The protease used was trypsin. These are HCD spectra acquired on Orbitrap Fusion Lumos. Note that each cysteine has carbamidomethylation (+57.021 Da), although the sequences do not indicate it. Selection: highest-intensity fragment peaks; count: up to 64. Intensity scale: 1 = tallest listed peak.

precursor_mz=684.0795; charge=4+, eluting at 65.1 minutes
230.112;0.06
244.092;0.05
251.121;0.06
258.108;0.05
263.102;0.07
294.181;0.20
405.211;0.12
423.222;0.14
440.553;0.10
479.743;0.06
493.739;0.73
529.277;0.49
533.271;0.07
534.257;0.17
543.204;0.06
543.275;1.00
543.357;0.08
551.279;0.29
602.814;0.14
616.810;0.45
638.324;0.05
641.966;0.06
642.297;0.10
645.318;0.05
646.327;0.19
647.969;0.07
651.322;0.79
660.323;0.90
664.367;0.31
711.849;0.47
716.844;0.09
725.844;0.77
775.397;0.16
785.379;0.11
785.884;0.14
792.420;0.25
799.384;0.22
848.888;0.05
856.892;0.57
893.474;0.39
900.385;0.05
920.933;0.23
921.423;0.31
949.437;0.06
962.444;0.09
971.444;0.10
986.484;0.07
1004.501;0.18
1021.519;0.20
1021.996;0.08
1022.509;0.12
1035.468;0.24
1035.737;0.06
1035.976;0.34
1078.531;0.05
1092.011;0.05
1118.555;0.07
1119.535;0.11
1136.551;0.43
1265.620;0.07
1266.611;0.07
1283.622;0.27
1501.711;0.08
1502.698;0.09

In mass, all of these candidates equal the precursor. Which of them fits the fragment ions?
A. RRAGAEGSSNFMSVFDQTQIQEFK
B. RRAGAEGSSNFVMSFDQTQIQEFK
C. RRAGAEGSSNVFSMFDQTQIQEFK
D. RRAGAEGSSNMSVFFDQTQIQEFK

C. Matched b and y ions by option: 19 for A, 21 for B, 24 for C and 19 for D.

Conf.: 0.99
What each peak is:
  294.181 y2
  423.222 y3
  551.279 y4
  664.367 y5
  792.420 y6
  893.474 y7
  1021.519 y8
  1136.551 y9
  1283.622 y10
  1501.711 y12
  986.484 b10
  493.739 b10²⁺
  543.275 b11²⁺
  616.810 b12²⁺
  660.323 b13²⁺
  440.553 b13³⁺
  725.844 b14²⁺
  799.384 b15²⁺
  856.892 b16²⁺
  920.933 b17²⁺
  971.444 b18²⁺
  647.969 b18³⁺
  1035.468 b19²⁺
  1092.011 b20²⁺
  405.211 y3-H2O
  533.271 y4-H2O
  534.257 y4-NH3
  775.397 y6-NH3
  1004.501 y8-NH3
  1118.555 y9-H2O
  1119.535 y9-NH3
  1265.620 y10-H2O
  1266.611 y10-NH3
  651.322 b13-H2O²⁺
  716.844 b14-H2O²⁺
  962.444 b18-H2O²⁺
  230.112 internal QT
  244.092 internal DQ
  258.108 internal QE
  263.102 internal FD
  1035.976 b19²⁺+i